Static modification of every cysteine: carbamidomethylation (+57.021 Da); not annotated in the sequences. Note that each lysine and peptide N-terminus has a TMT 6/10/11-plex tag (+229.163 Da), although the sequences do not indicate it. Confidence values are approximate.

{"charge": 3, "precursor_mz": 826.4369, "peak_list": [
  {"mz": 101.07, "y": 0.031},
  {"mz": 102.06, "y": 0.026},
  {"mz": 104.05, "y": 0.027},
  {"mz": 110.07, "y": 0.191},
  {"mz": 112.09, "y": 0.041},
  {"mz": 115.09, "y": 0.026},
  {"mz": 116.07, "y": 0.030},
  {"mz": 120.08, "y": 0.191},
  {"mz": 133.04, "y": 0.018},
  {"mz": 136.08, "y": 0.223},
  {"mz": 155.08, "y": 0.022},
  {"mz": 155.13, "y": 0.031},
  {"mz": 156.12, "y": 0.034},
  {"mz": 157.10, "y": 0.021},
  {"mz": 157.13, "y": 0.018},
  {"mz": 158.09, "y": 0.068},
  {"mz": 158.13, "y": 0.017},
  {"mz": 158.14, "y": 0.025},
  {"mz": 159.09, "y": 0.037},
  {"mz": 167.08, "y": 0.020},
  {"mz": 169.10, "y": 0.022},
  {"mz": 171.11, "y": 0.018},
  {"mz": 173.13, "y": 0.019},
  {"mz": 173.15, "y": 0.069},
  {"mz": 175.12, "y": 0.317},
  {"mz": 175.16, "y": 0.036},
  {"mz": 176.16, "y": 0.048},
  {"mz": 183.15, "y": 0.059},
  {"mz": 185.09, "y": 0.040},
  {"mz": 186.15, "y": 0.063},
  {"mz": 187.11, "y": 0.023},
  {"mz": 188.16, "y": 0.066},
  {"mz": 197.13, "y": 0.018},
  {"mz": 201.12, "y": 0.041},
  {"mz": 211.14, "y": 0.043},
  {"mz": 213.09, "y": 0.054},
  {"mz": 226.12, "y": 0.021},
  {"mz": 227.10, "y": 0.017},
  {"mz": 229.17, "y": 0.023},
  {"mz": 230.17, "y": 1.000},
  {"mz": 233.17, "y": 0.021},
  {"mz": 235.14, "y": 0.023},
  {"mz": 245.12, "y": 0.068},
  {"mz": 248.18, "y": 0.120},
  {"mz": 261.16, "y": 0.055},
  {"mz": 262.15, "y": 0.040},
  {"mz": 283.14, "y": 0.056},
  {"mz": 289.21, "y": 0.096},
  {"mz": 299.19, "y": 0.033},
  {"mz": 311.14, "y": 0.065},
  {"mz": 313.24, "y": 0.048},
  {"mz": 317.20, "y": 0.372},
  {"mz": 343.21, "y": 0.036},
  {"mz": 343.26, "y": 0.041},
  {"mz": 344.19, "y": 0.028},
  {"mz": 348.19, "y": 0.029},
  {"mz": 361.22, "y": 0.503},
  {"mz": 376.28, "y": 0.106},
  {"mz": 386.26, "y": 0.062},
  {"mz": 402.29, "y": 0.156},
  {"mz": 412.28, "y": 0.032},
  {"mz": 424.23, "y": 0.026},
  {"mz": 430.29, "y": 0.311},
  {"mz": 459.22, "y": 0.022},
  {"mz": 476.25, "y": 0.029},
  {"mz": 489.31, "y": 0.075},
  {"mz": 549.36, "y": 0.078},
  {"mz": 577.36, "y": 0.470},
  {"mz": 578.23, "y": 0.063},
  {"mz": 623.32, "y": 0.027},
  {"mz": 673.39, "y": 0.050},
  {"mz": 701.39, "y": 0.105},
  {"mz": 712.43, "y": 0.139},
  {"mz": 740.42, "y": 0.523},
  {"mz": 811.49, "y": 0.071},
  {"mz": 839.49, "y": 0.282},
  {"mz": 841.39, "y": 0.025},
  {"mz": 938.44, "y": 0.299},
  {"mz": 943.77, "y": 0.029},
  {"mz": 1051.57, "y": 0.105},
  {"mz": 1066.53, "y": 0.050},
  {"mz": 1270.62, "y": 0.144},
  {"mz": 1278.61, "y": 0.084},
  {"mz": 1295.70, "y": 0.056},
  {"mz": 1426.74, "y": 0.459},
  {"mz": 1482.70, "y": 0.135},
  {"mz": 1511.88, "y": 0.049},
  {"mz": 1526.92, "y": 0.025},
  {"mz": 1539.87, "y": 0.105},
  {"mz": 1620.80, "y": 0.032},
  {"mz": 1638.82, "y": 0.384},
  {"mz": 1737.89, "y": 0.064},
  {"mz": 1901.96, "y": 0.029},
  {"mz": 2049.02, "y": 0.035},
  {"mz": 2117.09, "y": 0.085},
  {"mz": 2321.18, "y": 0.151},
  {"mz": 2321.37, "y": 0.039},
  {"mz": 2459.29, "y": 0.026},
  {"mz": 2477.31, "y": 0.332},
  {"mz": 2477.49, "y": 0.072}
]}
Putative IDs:
- SIFYVPDMKPSMFDVSR, almost certain, 99%
PTMs: only the fixed ones | Molecular formula: C108[13C]8H179N23[15N]2O30S2 | Monoisotopic mass: 2476.2900 Da | Explained intensity: 77% | Bonds covered: 14 of 16 | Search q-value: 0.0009 | Protein: Heat shock protein 75 kDa, mitochondrial (TRAP1, Q12931) | Residues: 341-357 | Observed mass: 2476.289 Da | Residues the ladder does not order: P6-D7, S11-M12
Interpreted peaks: 175.12 y1, 262.15 y2, 361.22 y3, 476.25 y4, 623.32 y5, 841.39 y7, 938.44 y8, 1295.70 y9, 1426.74 y10, 1638.82 y12, 1737.89 y13, 317.20 b1, 430.29 b2, 577.36 b3, 740.42 b4, 839.49 b5, 1051.57 b7, 1539.87 b9, 2117.09 b14, 158.09 y1-NH3, 245.12 y2-NH3, 343.21 y3-H2O, 344.19 y3-NH3, 459.22 y4-NH3, 1620.80 y12-H2O, 412.28 b2-H2O, 289.21 a1, 402.29 a2, 549.36 a3, 712.43 a4, 811.49 a5, 1511.88 a9, 2477.31 precursor, 157.10 internal-PS-CO, 167.08 internal-PS-H2O, 169.10 internal-VS-H2O, 185.09 internal-PS, 187.11 internal-VS, 197.13 internal-VP, 213.09 internal-PD, 233.17 internal-IF-CO, 261.16 internal-IF, 283.14 internal-FY-CO, 311.14 internal-FY, 424.23 internal-IFY, 489.31 internal-MK, 578.23 internal-PSMFD, 673.39 internal-MKPS, 701.39 internal-PDMK, 104.05 imm(M), 112.09 imm(R-NH3), 120.08 imm(F), 136.08 imm(Y), 230.17 tag ion

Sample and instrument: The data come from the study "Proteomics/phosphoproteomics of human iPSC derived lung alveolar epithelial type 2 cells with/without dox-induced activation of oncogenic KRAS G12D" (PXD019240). Material from Homo sapiens was analysed. Sample details: strain: iPSC line with NKX2-1 GFP and SFTPC tdTomato reporters; material: iPSC-derived alveolar epithelial type 2 cells; genotype: doxycycline-inducible KRAS G12D in AAVS1; extract: whole proteome; tmt mix: doxycycline vs vehicle. Protease for the digest: trypsin. The instrument used was Q Exactive HF-X. These are deconvoluted peaks, so an ion of higher charge, the precursor included, can appear at its 1+ m/z.